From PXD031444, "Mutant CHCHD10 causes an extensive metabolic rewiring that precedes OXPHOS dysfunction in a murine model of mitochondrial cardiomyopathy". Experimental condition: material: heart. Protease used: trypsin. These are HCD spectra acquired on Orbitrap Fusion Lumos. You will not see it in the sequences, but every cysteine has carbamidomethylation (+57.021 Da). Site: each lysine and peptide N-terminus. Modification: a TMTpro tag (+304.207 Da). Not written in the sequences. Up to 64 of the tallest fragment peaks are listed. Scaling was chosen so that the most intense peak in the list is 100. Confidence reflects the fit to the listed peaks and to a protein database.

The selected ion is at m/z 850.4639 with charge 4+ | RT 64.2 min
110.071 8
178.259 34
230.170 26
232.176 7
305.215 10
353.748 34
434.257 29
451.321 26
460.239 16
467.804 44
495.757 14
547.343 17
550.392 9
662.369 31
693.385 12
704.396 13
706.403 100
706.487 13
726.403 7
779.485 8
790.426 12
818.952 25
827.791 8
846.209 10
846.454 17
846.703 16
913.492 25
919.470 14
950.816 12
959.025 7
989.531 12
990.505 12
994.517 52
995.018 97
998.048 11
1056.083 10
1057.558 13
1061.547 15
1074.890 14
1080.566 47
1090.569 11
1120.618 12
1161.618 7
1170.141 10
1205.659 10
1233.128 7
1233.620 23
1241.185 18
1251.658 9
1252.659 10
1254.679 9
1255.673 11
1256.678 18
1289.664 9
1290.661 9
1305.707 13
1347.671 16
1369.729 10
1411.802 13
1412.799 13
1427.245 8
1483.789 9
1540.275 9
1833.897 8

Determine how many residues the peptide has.
The peptide is 24 residues long.

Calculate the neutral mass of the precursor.
The calculation (m/z − 1.00728) × 4 returns 3397.826 Da.

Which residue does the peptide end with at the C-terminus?
Lysine (K)

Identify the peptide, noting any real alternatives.
EIDQEAAVEVSQLRDPQHDLDRVK
Estimated confidence: 99%

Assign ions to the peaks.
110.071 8 Imm-H
178.259 34 unassigned
230.170 26 unassigned
232.176 7 unassigned
305.215 10 whole tag
353.748 34 y3^2+
434.257 29 b1
451.321 26 y1
460.239 16 unassigned
467.804 44 y5^2+
495.757 14 unassigned
547.343 17 b2
550.392 9 y2
662.369 31 b3
693.385 12 unassigned
704.396 13 unassigned
706.403 100 y9^2+
706.487 13 y3
726.403 7 unassigned
779.485 8 unassigned
790.426 12 b4
818.952 25 unassigned
827.791 8 unassigned
846.209 10 p-NH3^4+
846.454 17 p-NH3^4+ isotope
846.703 16 p-NH3^4+ 2nd isotope
913.492 25 unassigned
919.470 14 b5
950.816 12 unassigned
959.025 7 unassigned
989.531 12 unassigned
990.505 12 b6
994.517 52 b15^2+
995.018 97 b15^2+ isotope
998.048 11 unassigned
1056.083 10 unassigned
1057.558 13 unassigned
1061.547 15 b7
1074.890 14 unassigned
1080.566 47 unassigned
1090.569 11 unassigned
1120.618 12 unassigned
1161.618 7 unassigned
1170.141 10 unassigned
1205.659 10 unassigned
1233.128 7 b19^2+
1233.620 23 unassigned
1241.185 18 unassigned
1251.658 9 unassigned
1252.659 10 unassigned
1254.679 9 unassigned
1255.673 11 unassigned
1256.678 18 unassigned
1289.664 9 b9
1290.661 9 b9 isotope
1305.707 13 unassigned
1347.671 16 unassigned
1369.729 10 unassigned
1411.802 13 y9
1412.799 13 y9 isotope
1427.245 8 unassigned
1483.789 9 unassigned
1540.275 9 unassigned
1833.897 8 unassigned

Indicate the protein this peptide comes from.
Cytochrome b-c1 complex subunit Rieske, mitochondrial (Uqcrfs1, Q9CR68), residues 183 to 206.